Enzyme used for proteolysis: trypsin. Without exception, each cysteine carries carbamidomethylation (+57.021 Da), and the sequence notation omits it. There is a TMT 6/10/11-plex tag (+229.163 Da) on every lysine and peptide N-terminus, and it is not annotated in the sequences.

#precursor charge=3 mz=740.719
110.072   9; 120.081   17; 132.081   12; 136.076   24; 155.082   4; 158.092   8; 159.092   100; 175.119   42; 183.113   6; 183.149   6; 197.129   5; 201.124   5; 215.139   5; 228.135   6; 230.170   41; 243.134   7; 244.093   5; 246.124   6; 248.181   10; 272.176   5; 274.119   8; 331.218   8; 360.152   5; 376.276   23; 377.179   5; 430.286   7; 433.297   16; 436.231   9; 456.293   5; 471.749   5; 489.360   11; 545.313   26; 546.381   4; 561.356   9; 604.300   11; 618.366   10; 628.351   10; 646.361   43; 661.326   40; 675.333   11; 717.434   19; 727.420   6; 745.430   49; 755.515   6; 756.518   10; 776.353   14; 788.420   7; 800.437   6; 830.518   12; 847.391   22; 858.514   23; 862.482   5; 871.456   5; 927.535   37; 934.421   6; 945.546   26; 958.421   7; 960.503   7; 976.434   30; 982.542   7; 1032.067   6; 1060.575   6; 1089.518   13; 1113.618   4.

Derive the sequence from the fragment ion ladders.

The precursor is at m/z 740.719, its charge is 3+, and its neutral mass is 2219.135 Da.

Here is the y series, read from the C-terminus and starting from water plus a proton (19.018):
y1 175.119: +156.101 = R
y3 377.179: +202.060 = a gap that fits A + M, or D + S (order open)
y5 604.300: +227.121 = a gap that fits A + R, or L/I + N, or Q + V (order open)
y6 661.326: +57.026 = G
y7 776.353: +115.027 = D
y8 847.391: +71.038 = A
y9 976.434: +129.043 = E
y10 1089.518: +113.084 = L/I
Interval from the last y ion to the full peptide (MH+): 1130.62 = a gap, left open

Take a proton (1.007) as the start and read the b series from the N-terminus:
b1 331.218: +330.211 = T with the terminal +229.16
b2 430.286: +99.068 = V
b3 545.313: +115.027 = D
b4 646.361: +101.048 = T
b5 745.430: +99.069 = V
b6 858.514: +113.084 = L/I
b7 945.546: +87.032 = S

b 945.546 plus y 1089.518 differs from the neutral mass plus two protons by 186.09 = W

The steps fix TVDTVLSWLEADG[227.121][202.060]R, where a mass stands for residues that they leave open. L = Leu or Ile.

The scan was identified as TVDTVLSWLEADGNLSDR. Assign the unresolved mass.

Gap 227.121 -> NL (227.127)
Gap 202.060 -> SD (202.059)
Total: 2219.127 Da calculated, 2219.135 Da from the precursor.

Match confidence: 99%
Peaks accounted for: {"158.092": "y1-NH3", "159.092": "Imm-W", "175.119": "y1", "183.113": "internal TV-H2O", "201.124": "internal TV", "215.139": "internal LE-CO", "228.135": "internal NL", "230.170": "intact tag", "243.134": "internal LE", "244.093": "internal ADG", "246.124": "internal SW-CO", "274.119": "internal SW", "331.218": "b1", "360.152": "y3-NH3", "377.179": "y3", "430.286": "b2", "545.313": "b3", "604.300": "y5", "618.366": "a4", "628.351": "b4-H2O", "646.361": "b4", "661.326": "y6", "717.434": "a5", "727.420": "b5-H2O", "745.430": "b5", "776.353": "y7", "830.518": "a6", "847.391": "y8", "858.514": "b6", "927.535": "b7-H2O", "945.546": "b7", "958.421": "y9-H2O", "976.434": "y9", "1089.518": "y10", "1113.618": "b8-H2O"}